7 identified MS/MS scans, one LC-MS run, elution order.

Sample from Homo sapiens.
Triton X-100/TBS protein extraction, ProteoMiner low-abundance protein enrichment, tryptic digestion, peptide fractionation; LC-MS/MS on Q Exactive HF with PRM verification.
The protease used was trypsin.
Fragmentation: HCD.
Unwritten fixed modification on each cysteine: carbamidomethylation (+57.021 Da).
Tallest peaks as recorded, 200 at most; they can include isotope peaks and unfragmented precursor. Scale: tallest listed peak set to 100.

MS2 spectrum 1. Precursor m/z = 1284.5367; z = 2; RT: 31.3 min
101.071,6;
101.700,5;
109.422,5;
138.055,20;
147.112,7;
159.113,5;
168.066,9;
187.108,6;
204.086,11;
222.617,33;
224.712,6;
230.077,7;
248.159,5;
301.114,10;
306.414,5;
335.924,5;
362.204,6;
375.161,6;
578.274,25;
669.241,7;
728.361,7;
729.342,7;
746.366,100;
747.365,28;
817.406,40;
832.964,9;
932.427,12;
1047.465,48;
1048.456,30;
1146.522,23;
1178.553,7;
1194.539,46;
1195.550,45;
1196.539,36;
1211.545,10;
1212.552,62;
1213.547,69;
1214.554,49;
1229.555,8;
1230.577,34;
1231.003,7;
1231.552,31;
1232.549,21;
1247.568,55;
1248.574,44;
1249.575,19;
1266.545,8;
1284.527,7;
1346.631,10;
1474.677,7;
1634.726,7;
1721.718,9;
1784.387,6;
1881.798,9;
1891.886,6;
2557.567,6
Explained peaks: [(101.071, "Q immonium"), (147.112, "y1"), (230.077, "b2"), (248.159, "y2"), (301.114, "b3"), (362.204, "y3"), (578.274, "y5"), (669.241, "b7-NH3"), (728.361, "y7-H2O"), (729.342, "y7-NH3"), (746.366, "y7"), (747.365, "y7+i"), (817.406, "y8"), (932.427, "y9"), (1047.465, "y10"), (1146.522, "y11"), (1229.555, "y12-H2O"), (1247.568, "y12"), (1248.574, "y12+i"), (1249.575, "y12+2i"), (1346.631, "y13"), (1474.677, "y14"), (1634.726, "y15"), (1881.798, "y17")]
Possible peptides:
1) NDAGQAECSCQVTVDDAPASENTK as its M+1 isotope: 90%
Molecular formula: C99H159N31O45S2
Bonds covered: 16 of 23
Taxon: Homo sapiens
Neutral mass: 2567.059 Da (M+1 peak)

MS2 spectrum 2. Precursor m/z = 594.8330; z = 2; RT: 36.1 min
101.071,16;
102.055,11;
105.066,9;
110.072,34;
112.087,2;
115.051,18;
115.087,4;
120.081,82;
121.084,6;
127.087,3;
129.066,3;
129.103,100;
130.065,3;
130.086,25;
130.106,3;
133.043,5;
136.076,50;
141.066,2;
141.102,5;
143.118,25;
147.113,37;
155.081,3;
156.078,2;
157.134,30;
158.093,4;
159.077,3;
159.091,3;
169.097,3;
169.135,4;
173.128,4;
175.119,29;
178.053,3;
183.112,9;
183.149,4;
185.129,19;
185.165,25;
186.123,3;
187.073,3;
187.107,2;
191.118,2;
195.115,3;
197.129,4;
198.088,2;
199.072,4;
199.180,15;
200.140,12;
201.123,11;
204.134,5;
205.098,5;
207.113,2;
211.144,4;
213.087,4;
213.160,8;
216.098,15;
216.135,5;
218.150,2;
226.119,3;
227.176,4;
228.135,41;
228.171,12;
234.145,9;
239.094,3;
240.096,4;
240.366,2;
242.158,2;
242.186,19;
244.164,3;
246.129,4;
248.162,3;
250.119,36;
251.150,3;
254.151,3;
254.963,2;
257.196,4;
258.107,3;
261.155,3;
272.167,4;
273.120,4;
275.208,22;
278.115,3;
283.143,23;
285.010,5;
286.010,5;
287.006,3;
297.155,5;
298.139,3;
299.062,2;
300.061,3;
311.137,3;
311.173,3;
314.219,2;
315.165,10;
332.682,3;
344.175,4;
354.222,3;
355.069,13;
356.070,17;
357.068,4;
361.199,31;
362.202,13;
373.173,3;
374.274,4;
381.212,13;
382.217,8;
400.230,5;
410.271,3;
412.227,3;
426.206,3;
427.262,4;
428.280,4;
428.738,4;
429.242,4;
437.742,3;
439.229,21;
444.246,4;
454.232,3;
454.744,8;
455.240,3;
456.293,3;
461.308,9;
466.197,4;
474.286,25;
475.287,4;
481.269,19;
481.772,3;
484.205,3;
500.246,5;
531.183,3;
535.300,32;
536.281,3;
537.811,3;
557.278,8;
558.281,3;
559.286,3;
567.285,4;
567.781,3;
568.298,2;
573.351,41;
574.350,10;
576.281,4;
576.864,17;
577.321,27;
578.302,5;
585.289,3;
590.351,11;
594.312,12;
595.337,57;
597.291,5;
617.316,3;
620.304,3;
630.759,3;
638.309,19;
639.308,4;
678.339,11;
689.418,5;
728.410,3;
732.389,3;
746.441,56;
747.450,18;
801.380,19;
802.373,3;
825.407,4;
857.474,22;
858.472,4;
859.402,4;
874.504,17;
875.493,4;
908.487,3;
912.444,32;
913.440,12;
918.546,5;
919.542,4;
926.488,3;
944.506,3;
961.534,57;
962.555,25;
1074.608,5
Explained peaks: [(101.071, "Q immonium"), (102.055, "E immonium"), (115.051, "b1"), (129.103, "y1-H2O"), (130.086, "y1-NH3"), (130.106, "y1-H2O+i"), (147.113, "y1"), (200.140, "a2"), (228.135, "b2"), (257.196, "y2-H2O"), (273.120, "SQG internal"), (275.208, "y2"), (297.155, "b3-H2O"), (315.165, "b3"), (373.173, "GVES internal"), (374.274, "y3"), (429.242, "y8-NH3²⁺"), (444.246, "ESVK internal"), (461.308, "y4"), (481.269, "y9²⁺"), (481.772, "y9²⁺+i"), (500.246, "b5"), (537.811, "y10²⁺"), (590.351, "y5"), (689.418, "y6"), (746.441, "y7"), (747.450, "y7+i"), (857.474, "y8-NH3"), (858.472, "y8-NH3+i"), (874.504, "y8"), (944.506, "y9-NH3"), (961.534, "y9"), (1074.608, "y10")]
Possible peptides:
1) (carb)-ALSQGVESVKK: 99%
Molecular formula: C50H89N15O18
Bonds covered: 10 of 10
Taxon: Homo sapiens
Neutral mass: 1187.651 Da

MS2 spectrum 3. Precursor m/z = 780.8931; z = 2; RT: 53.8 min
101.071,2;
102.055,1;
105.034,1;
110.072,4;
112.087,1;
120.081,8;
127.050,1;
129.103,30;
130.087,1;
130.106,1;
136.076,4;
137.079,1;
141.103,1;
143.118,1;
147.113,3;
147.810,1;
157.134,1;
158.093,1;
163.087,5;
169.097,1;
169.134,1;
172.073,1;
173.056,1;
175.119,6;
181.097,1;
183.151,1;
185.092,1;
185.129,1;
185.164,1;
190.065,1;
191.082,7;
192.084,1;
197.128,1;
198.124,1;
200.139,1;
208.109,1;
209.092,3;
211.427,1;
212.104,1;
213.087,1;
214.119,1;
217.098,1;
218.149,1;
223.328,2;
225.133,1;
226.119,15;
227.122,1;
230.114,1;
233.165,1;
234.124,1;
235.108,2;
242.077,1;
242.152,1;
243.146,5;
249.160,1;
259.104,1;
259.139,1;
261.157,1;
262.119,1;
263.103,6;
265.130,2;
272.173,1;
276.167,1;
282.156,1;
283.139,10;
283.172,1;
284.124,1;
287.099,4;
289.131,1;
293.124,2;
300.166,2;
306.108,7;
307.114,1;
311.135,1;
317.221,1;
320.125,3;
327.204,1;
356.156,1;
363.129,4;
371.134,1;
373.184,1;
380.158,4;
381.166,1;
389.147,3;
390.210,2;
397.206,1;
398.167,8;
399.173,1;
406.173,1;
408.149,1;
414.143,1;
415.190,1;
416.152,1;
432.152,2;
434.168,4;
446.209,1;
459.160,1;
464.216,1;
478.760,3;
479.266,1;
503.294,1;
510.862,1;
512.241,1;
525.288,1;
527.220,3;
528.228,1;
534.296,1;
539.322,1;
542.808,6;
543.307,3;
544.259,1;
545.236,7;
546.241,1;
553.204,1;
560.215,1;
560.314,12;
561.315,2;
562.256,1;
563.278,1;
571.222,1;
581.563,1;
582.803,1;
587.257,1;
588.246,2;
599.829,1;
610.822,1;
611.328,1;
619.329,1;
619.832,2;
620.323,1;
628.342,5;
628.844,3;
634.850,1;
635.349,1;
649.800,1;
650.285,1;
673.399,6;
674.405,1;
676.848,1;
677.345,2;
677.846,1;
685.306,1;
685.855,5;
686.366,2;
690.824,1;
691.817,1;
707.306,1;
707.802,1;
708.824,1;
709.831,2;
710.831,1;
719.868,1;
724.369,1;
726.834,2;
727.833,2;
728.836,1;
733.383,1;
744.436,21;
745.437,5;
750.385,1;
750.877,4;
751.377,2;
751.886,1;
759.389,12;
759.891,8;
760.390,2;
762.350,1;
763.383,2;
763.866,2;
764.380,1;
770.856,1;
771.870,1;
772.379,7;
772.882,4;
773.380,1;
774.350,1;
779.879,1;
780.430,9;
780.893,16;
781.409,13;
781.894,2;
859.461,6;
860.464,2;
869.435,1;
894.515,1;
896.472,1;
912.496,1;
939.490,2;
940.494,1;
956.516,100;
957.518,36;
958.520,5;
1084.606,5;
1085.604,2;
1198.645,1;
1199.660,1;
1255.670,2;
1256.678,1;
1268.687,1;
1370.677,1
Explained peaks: [(112.087, "R-NH3 immonium"), (120.081, "F immonium"), (157.134, "AL-CO internal"), (158.093, "y1-NH3"), (163.087, "a1"), (172.073, "GN internal"), (173.056, "DG internal"), (175.119, "y1"), (185.092, "PD-CO internal"), (185.129, "AL internal"), (191.082, "b1"), (192.084, "b1+i"), (213.087, "PD internal"), (242.152, "ALG internal"), (243.146, "NK internal"), (259.139, "y2-NH3"), (276.167, "y2"), (284.124, "PDA internal"), (287.099, "DGN internal"), (300.166, "GNK internal"), (306.108, "b2"), (307.114, "b2+i"), (363.129, "b3"), (373.184, "y3-NH3"), (390.210, "y3"), (397.206, "PDAL internal"), (459.160, "b4-H2O"), (478.760, "y9²⁺"), (479.266, "y9²⁺+i"), (503.294, "y4"), (534.296, "y10-NH3²⁺"), (542.808, "y10²⁺"), (543.307, "y10²⁺+i"), (560.314, "y5"), (561.315, "y5+i"), (587.257, "b5-H2O"), (588.246, "b5-NH3"), (599.829, "y11²⁺"), (619.832, "y12-NH3²⁺"), (628.342, "y12²⁺"), (628.844, "y12²⁺+i"), (673.399, "y6"), (674.405, "y6+i"), (676.848, "y13-H2O²⁺"), (677.345, "y13-NH3²⁺"), (677.846, "y13-NH3²⁺+i"), (685.855, "y13²⁺"), (744.436, "y7"), (745.437, "y7+i"), (772.379, "precursor-NH3²⁺"), (772.882, "precursor-NH3²⁺+i"), (773.380, "precursor-NH3²⁺+2i"), (780.893, "precursor²⁺"), (859.461, "y8"), (860.464, "y8+i"), (939.490, "y9-NH3"), (940.494, "y9-NH3+i"), (956.516, "y9"), (957.518, "y9+i"), (958.520, "y9+2i"), (1084.606, "y10"), (1085.604, "y10+i"), (1198.645, "y11"), (1255.670, "y12"), (1256.678, "y12+i")]
Possible peptides:
1) (carb)-FDGNKPDALGLNTR: 99%
Molecular formula: C66H105N21O23
Bonds covered: 13 of 13
Neutral mass: 1559.772 Da

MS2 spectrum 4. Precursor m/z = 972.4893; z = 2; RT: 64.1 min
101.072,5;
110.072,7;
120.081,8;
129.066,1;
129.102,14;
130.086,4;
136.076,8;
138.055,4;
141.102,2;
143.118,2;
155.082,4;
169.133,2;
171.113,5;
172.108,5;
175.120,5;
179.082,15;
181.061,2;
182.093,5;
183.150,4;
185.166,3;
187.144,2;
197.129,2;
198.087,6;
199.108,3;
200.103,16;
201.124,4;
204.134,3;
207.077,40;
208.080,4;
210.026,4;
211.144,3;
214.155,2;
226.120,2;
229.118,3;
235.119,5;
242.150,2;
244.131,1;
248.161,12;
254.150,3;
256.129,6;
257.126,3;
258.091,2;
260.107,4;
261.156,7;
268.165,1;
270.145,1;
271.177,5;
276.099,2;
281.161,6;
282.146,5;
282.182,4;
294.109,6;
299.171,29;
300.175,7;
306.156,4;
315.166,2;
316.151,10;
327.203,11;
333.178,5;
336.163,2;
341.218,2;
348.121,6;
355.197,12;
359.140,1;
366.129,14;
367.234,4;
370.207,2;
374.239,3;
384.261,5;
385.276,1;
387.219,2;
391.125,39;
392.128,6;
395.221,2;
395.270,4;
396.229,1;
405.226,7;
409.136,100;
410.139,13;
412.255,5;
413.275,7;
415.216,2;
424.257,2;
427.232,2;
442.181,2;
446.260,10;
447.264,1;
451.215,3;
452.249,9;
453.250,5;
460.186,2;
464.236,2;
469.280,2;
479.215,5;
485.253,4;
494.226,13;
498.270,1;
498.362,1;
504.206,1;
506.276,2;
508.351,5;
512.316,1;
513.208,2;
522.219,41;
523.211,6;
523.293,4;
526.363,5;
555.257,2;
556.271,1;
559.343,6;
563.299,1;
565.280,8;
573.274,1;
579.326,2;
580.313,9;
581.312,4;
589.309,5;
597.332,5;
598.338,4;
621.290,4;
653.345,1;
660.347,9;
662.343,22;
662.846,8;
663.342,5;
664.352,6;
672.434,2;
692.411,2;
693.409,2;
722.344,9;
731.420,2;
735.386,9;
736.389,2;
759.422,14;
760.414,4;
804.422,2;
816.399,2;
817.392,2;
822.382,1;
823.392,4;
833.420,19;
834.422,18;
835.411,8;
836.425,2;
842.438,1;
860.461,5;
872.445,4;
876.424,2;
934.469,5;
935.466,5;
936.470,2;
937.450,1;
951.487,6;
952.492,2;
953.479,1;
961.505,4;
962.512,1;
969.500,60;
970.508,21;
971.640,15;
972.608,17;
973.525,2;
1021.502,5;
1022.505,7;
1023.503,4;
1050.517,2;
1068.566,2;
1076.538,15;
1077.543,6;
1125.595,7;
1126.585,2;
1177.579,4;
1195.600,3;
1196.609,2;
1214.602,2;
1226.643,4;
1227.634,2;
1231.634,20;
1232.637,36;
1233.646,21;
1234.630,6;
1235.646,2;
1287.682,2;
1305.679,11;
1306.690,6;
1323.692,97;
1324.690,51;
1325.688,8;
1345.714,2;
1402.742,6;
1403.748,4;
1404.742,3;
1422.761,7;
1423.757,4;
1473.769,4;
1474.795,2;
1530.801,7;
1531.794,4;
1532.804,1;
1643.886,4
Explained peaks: [(110.072, "H immonium"), (129.102, "y1-H2O"), (130.086, "y1-NH3"), (136.076, "Y immonium"), (143.118, "AV-CO internal"), (169.133, "VP-CO internal"), (171.113, "AV internal"), (179.082, "a1"), (197.129, "VP internal"), (199.108, "PT internal"), (201.124, "VT internal"), (207.077, "b1"), (208.080, "b1+i"), (229.118, "DL internal"), (235.119, "PH internal"), (248.161, "y2"), (254.150, "GVP internal"), (256.129, "PTG internal"), (276.099, "b2-H2O"), (294.109, "b2"), (306.156, "PHA internal"), (316.151, "SDL internal"), (355.197, "VPTG internal"), (391.125, "b3-H2O"), (392.128, "b3-H2O+i"), (405.226, "VPHA internal"), (409.136, "b3"), (410.139, "b3+i"), (415.216, "SDLV internal"), (452.249, "PTGVP internal"), (453.250, "PTGVP internal+i"), (464.236, "y4"), (485.253, "y9²⁺"), (494.226, "a4"), (504.206, "b4-H2O"), (506.276, "PHAVT internal"), (522.219, "b4"), (563.299, "y11²⁺"), (565.280, "y5"), (589.309, "PTGVPH internal"), (621.290, "b5"), (653.345, "y13-H2O²⁺"), (662.343, "y13²⁺"), (662.846, "y13²⁺+i"), (663.342, "y13²⁺+2i"), (664.352, "y6"), (735.386, "y7"), (736.389, "y7+i"), (759.422, "y15-H2O²⁺"), (872.445, "y8"), (951.487, "y9-H2O"), (952.492, "y9-H2O+i"), (969.500, "y9"), (970.508, "y9+i"), (1068.566, "y10"), (1125.595, "y11"), (1226.643, "y12"), (1305.679, "y13-H2O"), (1306.690, "y13-H2O+i"), (1323.692, "y13"), (1324.690, "y13+i"), (1325.688, "y13+2i"), (1422.761, "y14"), (1423.757, "y14+i")]
Possible peptides:
1) (carb)-YSDLVPTGVPHAVTTDTK: 99%
Molecular formula: C85H134N22O30
Bonds covered: 15 of 17
Taxon: Homo sapiens
Neutral mass: 1942.964 Da

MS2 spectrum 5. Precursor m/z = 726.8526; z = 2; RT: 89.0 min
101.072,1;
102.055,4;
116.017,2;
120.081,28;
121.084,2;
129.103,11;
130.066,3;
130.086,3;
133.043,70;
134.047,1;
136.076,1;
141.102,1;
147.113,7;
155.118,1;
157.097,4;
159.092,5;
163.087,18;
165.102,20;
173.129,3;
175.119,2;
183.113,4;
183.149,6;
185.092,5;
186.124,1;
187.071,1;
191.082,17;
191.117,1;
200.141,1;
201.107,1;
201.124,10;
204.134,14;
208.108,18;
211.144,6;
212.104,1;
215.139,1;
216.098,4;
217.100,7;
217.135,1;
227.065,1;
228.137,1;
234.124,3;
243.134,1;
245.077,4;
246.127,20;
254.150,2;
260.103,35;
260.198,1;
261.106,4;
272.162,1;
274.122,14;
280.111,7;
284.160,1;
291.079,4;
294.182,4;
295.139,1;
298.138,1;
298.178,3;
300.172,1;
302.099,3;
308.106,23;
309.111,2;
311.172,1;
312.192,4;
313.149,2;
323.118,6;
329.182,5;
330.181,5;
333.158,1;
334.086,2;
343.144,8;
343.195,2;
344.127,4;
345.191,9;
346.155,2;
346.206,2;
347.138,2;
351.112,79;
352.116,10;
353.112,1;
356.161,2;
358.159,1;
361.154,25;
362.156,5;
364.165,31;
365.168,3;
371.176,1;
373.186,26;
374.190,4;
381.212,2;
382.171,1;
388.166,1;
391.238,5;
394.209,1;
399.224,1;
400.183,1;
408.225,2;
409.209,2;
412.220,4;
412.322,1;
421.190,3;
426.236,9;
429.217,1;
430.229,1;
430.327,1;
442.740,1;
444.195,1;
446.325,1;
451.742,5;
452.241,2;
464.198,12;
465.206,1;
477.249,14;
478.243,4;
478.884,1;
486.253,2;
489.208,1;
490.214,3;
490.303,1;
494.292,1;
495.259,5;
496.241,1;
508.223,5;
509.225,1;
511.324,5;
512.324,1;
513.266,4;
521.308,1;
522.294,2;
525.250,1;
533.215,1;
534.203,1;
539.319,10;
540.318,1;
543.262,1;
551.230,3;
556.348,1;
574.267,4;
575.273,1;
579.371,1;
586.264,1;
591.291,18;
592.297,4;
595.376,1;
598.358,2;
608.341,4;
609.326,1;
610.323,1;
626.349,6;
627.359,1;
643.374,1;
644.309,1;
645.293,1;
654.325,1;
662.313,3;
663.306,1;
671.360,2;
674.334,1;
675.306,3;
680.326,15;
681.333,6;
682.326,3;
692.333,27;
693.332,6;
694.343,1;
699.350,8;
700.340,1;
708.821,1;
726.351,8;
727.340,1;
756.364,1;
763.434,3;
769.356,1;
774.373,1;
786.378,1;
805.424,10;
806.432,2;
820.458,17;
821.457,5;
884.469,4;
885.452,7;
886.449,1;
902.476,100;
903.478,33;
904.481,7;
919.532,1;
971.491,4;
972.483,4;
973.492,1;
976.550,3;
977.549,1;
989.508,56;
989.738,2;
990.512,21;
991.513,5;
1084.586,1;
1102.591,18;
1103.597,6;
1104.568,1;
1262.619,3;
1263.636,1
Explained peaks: [(120.081, "F immonium"), (121.084, "F immonium+i"), (129.103, "y1-H2O"), (130.086, "y1-NH3"), (133.043, "C(cam) immonium"), (134.047, "C(cam) immonium+i"), (147.113, "y1"), (157.097, "SP-CO internal"), (163.087, "a1"), (173.129, "LS-CO internal"), (183.113, "LS-H2O internal"), (183.149, "PL-CO internal"), (185.092, "SP internal"), (186.124, "y2-H2O"), (191.082, "b1"), (201.124, "LS internal"), (204.134, "y2"), (211.144, "PL internal"), (215.139, "LT internal"), (216.098, "TN internal"), (246.127, "CL-CO internal"), (274.122, "CL internal"), (294.182, "PLT-H2O internal"), (298.178, "LSP internal"), (311.172, "LTN-H2O internal"), (312.192, "PLT internal"), (323.118, "a2"), (329.182, "LTN internal"), (343.144, "CLS-H2O internal"), (346.155, "y3-H2O"), (347.138, "y3-NH3"), (351.112, "b2"), (352.116, "b2+i"), (361.154, "CLS internal"), (362.156, "CLS internal+i"), (364.165, "y3"), (365.168, "y3+i"), (388.166, "NLC internal"), (394.209, "y7-H2O²⁺"), (399.224, "SPLT internal"), (426.236, "PLTN internal"), (442.740, "y8-H2O²⁺"), (451.742, "y8²⁺"), (452.241, "y8²⁺+i"), (464.198, "b3"), (465.206, "b3+i"), (477.249, "y4"), (486.253, "y9-H2O²⁺"), (495.259, "y9²⁺"), (533.215, "b4-H2O"), (539.319, "PLTNL internal"), (540.318, "PLTNL internal+i"), (551.230, "b4"), (574.267, "y5-NH3"), (575.273, "y5-NH3+i"), (591.291, "y5"), (592.297, "y5+i"), (674.334, "y6-H2O"), (675.306, "y6-NH3"), (692.333, "y6"), (693.332, "y6+i"), (699.350, "PLTNLC internal"), (805.424, "y7"), (806.432, "y7+i"), (884.469, "y8-H2O"), (885.452, "y8-NH3"), (886.449, "y8-NH3+i"), (902.476, "y8"), (903.478, "y8+i"), (904.481, "y8+2i"), (971.491, "y9-H2O"), (972.483, "y9-NH3"), (973.492, "y9-NH3+i"), (989.508, "y9"), (990.512, "y9+i"), (991.513, "y9+2i"), (1084.586, "y10-H2O"), (1102.591, "y10"), (1103.597, "y10+i"), (1262.619, "y11")]
Possible peptides:
1) (carb)-FCLSPLTNLCGK: 99%
Molecular formula: C62H101N17O19S2
Bonds covered: 11 of 11
Taxon: Homo sapiens
Neutral mass: 1451.691 Da

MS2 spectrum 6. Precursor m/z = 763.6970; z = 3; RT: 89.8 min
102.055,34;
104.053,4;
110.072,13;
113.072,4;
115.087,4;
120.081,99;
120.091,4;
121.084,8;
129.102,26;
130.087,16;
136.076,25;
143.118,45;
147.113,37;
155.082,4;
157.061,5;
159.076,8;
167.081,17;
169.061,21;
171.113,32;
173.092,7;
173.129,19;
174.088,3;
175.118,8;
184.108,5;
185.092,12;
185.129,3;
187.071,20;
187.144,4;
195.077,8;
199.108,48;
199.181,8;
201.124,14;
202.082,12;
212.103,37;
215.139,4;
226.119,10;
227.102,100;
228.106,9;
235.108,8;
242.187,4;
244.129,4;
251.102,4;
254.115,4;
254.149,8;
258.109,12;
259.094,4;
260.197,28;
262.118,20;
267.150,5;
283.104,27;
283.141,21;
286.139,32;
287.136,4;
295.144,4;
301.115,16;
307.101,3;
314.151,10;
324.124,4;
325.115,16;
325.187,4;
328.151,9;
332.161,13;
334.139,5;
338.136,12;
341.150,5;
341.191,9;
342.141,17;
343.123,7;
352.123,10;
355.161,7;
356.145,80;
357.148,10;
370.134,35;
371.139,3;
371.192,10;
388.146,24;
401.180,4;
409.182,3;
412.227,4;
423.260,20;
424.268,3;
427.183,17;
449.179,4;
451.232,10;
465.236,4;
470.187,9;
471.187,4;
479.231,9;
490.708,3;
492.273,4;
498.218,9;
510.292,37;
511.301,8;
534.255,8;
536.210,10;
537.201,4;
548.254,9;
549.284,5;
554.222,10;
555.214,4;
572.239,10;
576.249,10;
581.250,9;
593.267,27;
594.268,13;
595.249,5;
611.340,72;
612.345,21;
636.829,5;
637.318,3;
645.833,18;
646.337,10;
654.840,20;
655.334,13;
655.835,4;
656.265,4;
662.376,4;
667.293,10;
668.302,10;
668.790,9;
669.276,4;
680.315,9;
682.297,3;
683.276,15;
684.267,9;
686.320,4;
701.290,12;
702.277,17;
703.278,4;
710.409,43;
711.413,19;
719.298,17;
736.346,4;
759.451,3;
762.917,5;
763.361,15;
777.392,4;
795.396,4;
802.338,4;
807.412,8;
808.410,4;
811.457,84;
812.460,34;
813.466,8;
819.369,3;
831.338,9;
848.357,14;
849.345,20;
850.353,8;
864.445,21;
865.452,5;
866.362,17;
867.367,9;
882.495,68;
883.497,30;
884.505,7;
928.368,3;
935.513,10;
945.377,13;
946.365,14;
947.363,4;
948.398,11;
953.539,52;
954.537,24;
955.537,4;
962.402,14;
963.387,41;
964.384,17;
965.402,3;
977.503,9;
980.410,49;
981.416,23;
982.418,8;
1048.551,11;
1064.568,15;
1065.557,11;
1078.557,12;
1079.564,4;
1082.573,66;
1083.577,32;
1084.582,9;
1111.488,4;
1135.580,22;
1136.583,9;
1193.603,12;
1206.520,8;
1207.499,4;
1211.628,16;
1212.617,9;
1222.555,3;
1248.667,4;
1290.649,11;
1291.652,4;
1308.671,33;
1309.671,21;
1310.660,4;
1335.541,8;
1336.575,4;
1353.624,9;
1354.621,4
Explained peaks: [(102.055, "a1"), (120.081, "F immonium"), (121.084, "F immonium+i"), (129.102, "y1-H2O"), (130.087, "y1-NH3"), (136.076, "Y immonium"), (147.113, "y1"), (155.082, "AT-H2O internal"), (159.076, "a2"), (167.081, "SP-H2O internal"), (169.061, "b2-H2O"), (173.092, "AT internal"), (173.129, "TV-CO internal"), (174.088, "NS-CO internal"), (184.108, "NP-CO internal"), (185.092, "SP internal"), (187.071, "b2"), (199.108, "PE-CO internal"), (201.124, "TV internal"), (202.082, "NS internal"), (212.103, "NP internal"), (226.119, "AAT-H2O internal"), (227.102, "PE internal"), (228.106, "PE internal+i"), (235.108, "SF internal"), (242.187, "y2-H2O"), (244.129, "AAT internal"), (251.102, "SY internal"), (259.094, "EE internal"), (260.197, "y2"), (262.118, "FN internal"), (267.150, "FF-CO internal"), (283.104, "b3-H2O"), (295.144, "FF internal"), (301.115, "b3"), (314.151, "PSF-H2O internal"), (332.161, "PSF internal"), (338.136, "PEE-H2O internal"), (356.145, "PEE internal"), (357.148, "PEE internal+i"), (370.134, "b4-H2O"), (371.139, "b4-H2O+i"), (388.146, "b4"), (423.260, "y3"), (424.268, "y3+i"), (427.183, "PEEA internal"), (465.236, "TSYL internal"), (470.187, "NPEE internal"), (471.187, "NPEE internal+i"), (479.231, "PSFF internal"), (498.218, "PEEAA internal"), (510.292, "y4"), (554.222, "b6-H2O"), (572.239, "b6"), (611.340, "y5"), (612.345, "y5+i"), (645.833, "y12-H2O²⁺"), (646.337, "y12-H2O²⁺+i"), (654.840, "y12²⁺"), (701.290, "b7-H2O"), (702.277, "b7-NH3"), (703.278, "b7-NH3+i"), (710.409, "y6"), (711.413, "y6+i"), (719.298, "b7"), (763.361, "precursor³⁺"), (811.457, "y7"), (812.460, "y7+i"), (813.466, "y7+2i"), (848.357, "b8-H2O"), (849.345, "b8-NH3"), (850.353, "b8-NH3+i"), (866.362, "b8"), (867.367, "b8+i"), (882.495, "y8"), (883.497, "y8+i"), (884.505, "y8+2i"), (935.513, "y9-H2O"), (953.539, "y9"), (954.537, "y9+i"), (955.537, "y9+2i"), (962.402, "b9-H2O"), (963.387, "b9-NH3"), (964.384, "b9-NH3+i"), (980.410, "b9"), (981.416, "b9+i"), (982.418, "b9+2i"), (1064.568, "y10-H2O"), (1065.557, "y10-NH3"), (1082.573, "y10"), (1083.577, "y10+i"), (1084.582, "y10+2i"), (1193.603, "y11-H2O"), (1206.520, "b11"), (1211.628, "y11"), (1290.649, "y12-H2O"), (1291.652, "y12-H2O+i"), (1308.671, "y12"), (1309.671, "y12+i"), (1335.541, "b12")]
Possible peptides:
1) EGNSPSFFNPEEAATVTSYLK as its M+1 isotope: 90%
Molecular formula: C102H150N24O36
Bonds covered: 18 of 20
Taxon: Homo sapiens
Neutral mass: 2288.069 Da (M+1 peak)

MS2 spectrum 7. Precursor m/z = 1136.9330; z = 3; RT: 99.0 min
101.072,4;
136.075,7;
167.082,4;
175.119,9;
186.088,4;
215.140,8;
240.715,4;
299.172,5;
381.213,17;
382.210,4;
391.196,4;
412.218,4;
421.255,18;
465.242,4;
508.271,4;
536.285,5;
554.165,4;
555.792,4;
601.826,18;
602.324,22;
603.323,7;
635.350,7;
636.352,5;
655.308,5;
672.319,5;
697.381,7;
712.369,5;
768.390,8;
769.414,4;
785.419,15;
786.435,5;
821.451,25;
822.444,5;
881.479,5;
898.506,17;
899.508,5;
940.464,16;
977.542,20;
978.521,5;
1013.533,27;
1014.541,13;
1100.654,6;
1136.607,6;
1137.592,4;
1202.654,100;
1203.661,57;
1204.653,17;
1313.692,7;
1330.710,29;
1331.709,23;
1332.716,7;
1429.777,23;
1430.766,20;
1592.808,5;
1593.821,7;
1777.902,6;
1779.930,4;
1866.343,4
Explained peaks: [(101.072, "Q immonium"), (136.075, "Y immonium"), (175.119, "y1"), (186.088, "GQ internal"), (215.140, "IT internal"), (299.172, "LGQ internal"), (382.210, "PQGV internal"), (391.196, "QYV internal"), (421.255, "y3"), (536.285, "y4"), (601.826, "y11²⁺"), (602.324, "y11²⁺+i"), (635.350, "y5"), (636.352, "y5+i"), (821.451, "y7"), (977.542, "y9"), (1202.654, "y11"), (1203.661, "y11+i"), (1313.692, "y12-NH3"), (1330.710, "y12"), (1331.709, "y12+i"), (1332.716, "y12+2i"), (1429.777, "y13"), (1777.902, "y16")]
Possible peptides:
1) (carb)-M(ox)LSQPYLLDPSITLGQYVQPQGVSVVDFVR: 90%
Molecular formula: C154H242N38O47S
Bonds covered: 10 of 29
Taxon: Homo sapiens
Neutral mass: 3407.777 Da